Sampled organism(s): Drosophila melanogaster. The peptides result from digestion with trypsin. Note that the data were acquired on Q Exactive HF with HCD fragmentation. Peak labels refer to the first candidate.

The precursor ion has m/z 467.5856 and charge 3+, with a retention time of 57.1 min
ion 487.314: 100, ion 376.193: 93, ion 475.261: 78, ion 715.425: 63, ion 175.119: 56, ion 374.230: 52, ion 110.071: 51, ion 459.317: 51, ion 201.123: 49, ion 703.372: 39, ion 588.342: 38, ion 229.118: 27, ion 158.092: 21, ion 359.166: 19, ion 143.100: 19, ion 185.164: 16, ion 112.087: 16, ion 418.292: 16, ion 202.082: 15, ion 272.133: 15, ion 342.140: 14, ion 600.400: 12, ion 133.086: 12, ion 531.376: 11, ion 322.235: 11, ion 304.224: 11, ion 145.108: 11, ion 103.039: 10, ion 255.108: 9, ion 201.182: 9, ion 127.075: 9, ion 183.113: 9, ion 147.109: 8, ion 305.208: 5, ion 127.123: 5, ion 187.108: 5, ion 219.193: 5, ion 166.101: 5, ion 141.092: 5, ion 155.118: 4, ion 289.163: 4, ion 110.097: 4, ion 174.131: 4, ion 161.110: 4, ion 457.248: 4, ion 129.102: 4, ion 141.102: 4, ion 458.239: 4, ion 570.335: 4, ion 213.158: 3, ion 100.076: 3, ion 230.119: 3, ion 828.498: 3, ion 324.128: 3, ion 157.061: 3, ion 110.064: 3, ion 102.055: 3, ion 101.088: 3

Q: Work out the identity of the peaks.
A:
y1	175.119
y2	289.163
y3	376.193
y4	475.261
y5	588.342
y6	703.372
y1-NH3	158.092
y2-NH3	272.133
y3-NH3	359.166
y4-H2O	457.248
y4-NH3	458.239
y5-H2O	570.335
b2-H3PO4	487.314
b3-H3PO4	600.400
b4-H3PO4	715.425
internal LV-CO	185.164
internal VS	187.108
internal LD-CO	201.123
internal SN	202.082
internal LV	213.158
internal LD	229.118
immonium R-NH3	112.087
internal LD iso1	230.119

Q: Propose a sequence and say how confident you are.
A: (+304.21)-S(+79.97)LLDLVSNR (very high, 99%)